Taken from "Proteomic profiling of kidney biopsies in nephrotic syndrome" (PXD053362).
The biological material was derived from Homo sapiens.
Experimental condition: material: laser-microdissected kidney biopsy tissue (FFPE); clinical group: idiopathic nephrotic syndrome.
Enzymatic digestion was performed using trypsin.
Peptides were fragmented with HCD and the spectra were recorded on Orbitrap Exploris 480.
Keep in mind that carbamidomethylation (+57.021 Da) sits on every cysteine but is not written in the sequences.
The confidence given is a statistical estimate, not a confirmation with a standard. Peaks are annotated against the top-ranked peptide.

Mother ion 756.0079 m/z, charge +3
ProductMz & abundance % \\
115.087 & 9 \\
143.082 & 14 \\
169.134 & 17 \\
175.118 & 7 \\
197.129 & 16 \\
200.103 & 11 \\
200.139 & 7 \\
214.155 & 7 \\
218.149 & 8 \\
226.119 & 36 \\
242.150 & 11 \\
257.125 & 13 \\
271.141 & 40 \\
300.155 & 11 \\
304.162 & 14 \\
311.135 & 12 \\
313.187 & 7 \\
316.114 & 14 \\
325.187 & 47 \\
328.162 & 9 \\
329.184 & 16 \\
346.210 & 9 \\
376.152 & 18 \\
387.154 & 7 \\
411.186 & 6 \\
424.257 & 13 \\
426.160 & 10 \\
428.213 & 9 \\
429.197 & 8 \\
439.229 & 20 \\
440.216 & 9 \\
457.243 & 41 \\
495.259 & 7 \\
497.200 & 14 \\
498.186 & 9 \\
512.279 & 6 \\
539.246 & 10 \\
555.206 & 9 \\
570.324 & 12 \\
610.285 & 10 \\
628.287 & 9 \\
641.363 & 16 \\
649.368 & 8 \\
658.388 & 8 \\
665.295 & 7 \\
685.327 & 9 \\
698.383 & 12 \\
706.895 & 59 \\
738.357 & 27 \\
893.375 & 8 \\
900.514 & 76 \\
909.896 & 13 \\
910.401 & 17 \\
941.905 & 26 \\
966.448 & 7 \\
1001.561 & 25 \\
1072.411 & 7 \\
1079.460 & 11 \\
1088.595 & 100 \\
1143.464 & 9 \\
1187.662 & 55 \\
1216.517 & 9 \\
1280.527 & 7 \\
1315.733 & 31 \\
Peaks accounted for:
- 271.14: b3
- 941.91: y15++
- 910.40: y15-CH4SO++ isotope
- 304.16: y2
- 143.08: b2
- 909.90: y15-CH4SO++
- 1079.46: y9-CH4SO
- 1143.46: y9
- 115.09: a2
- 1216.52: y10-CH4SO
- 893.38: y14++
- 175.12: y1
- 1280.53: y10
Call: AAQLPYDVQHADIDYM(+15.99)DER (90%)
Mods: oxidation on M16 | Molecular formula: C97H144N26O35S | Monoisotopic mass: 2265.0008 Da | Error: +0.5 ppm | Intensity explained: 17% | Backbone bonds with an ion: 8 of 18 | Protein match: Maltase-glucoamylase (MGAM, O43451) | Protein positions: 402-420 | Residues whose order the peaks leave open: Y6-Q9, A11-D17
Apparently also in the isolation window: VPQVSTPTLVEVSR (2+, m/z 756.43): b2 197.13, b3 325.19, b4 424.26, y8 900.51, y9 1001.56, y10 1088.60, y11 1187.66